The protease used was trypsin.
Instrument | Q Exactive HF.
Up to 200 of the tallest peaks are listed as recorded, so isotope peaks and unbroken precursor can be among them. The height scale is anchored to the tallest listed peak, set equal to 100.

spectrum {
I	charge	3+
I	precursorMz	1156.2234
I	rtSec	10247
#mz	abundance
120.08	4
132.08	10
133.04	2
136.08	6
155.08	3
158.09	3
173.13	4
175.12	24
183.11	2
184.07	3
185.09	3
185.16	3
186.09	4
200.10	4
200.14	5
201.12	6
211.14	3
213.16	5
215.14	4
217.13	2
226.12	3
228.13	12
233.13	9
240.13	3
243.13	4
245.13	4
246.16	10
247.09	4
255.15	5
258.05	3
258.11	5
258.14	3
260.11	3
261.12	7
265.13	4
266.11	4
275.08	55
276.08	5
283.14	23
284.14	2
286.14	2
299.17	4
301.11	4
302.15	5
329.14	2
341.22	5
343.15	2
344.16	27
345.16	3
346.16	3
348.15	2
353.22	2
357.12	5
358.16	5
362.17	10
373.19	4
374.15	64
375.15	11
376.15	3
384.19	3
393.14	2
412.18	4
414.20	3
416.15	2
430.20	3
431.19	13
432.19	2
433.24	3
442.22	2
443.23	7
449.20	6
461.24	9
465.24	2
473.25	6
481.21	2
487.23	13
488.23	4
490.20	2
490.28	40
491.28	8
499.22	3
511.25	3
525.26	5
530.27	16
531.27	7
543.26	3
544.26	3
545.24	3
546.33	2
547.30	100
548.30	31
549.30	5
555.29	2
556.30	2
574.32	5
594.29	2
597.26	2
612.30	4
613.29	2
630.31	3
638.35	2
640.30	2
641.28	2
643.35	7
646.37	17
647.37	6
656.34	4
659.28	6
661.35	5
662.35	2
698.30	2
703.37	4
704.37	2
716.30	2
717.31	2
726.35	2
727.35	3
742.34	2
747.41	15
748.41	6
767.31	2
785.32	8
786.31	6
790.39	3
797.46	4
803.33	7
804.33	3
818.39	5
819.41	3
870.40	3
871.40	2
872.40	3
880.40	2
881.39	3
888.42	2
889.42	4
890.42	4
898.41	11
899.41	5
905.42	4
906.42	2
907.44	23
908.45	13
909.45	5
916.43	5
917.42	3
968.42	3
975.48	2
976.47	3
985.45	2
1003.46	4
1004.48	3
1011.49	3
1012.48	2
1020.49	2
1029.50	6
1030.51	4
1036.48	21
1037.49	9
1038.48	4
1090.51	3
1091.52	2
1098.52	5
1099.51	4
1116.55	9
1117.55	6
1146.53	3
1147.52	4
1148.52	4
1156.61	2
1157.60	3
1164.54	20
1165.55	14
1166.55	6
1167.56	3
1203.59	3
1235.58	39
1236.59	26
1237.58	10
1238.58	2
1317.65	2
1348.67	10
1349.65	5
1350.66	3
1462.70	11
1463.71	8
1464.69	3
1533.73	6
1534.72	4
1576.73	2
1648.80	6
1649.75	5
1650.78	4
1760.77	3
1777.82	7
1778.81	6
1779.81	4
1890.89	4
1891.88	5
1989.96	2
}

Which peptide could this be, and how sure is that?
  NC(cam)VIGDGSIISPYTVIEDANLAQEC(cam)TVGPFAR 99%

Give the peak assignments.
  120.08 imm(F)
  133.04 imm(C(cam))
  136.08 imm(Y)
  155.08 internal-GP
  158.09 y1-NH3
  173.13 internal-SI-CO
  175.12 y1
  183.11 internal-SI-H2O
  185.09 internal-SP
  185.16 internal-VI-CO
  186.09 internal-AN
  200.10 internal-AQ
  200.14 internal-NL-CO
  201.12 internal-SI
  213.16 internal-VI
  215.14 internal-IE-CO
  217.13 internal-PF-CO
  228.13 internal-NL
  233.13 internal-PY-CO
  240.13 internal-GSI-H2O
  243.13 internal-IE
  245.13 internal-PF
  246.16 y2
  247.09 a2
  258.05 b2-NH3
  258.11 internal-QE
  258.14 internal-GSI
  261.12 internal-PY
  275.08 b2
  276.08 b2 iso1
  299.17 internal-ANL
  301.11 internal-DAN
  302.15 internal-GPF
  329.14 internal-AQE
  344.16 internal-PYT-H2O
  345.16 internal-PYT-H2O iso1
  346.16 a3
  348.15 internal-SPY
  357.12 b3-NH3
  358.16 internal-IED
  362.17 internal-PYT
  373.19 internal-C(cam)VI
  374.15 b3
  375.15 b3 iso1
  414.20 internal-DANL
  449.20 internal-SPYT
  461.24 internal-ISPY
  473.25 y4-NH3
  487.23 b4
  488.23 b4 iso1
  490.20 internal-EC(cam)TV
  490.28 y4
  491.28 y4 iso1
  530.27 y5-NH3
  531.27 y5-NH3 iso1
  544.26 b5
  547.30 y5
  548.30 y5 iso1
  574.32 internal-PYTVI
  646.37 y6
  647.37 y6 iso1
  659.28 b6
  698.30 b7-H2O
  703.37 internal-PYTVIE
  704.37 internal-PYTVIE iso1
  716.30 b7
  717.31 b7 iso1
  747.41 y7
  748.41 y7 iso1
  785.32 b8-H2O
  786.31 b8-NH3
  803.33 b8
  804.33 b8 iso1
  880.40 y16-H2O^2+
  888.42 a9
  889.42 y16^2+
  890.42 y8-NH3
  898.41 b9-H2O
  899.41 b9-H2O iso1
  907.44 y8
  908.45 y8 iso1
  909.45 y8 iso2
  916.43 b9
  917.42 b9 iso1
  1011.49 b10-H2O
  1012.48 b10-NH3
  1029.50 b10
  1030.51 b10 iso1
  1036.48 y9
  1037.49 y9 iso1
  1098.52 b11-H2O
  1099.51 b11-NH3
  1116.55 b11
  1117.55 b11 iso1
  1146.53 y10-H2O
  1147.52 y10-NH3
  1148.52 y10-NH3 iso1
  1164.54 y10
  1165.55 y10 iso1
  1166.55 y10 iso2
  1167.56 y10 iso3
  1235.58 y11
  1236.59 y11 iso1
  1237.58 y11 iso2
  1238.58 y11 iso3
  1348.67 y12
  1462.70 y13
  1463.71 y13 iso1
  1533.73 y14
  1648.80 y15
  1760.77 y16-NH3
  1777.82 y16
  1890.89 y17
  1891.88 y17 iso1
  1989.96 y18

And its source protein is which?
Bifunctional protein GlmU (glmU, B4F0E9, Proteus mirabilis), residues 300 to 331.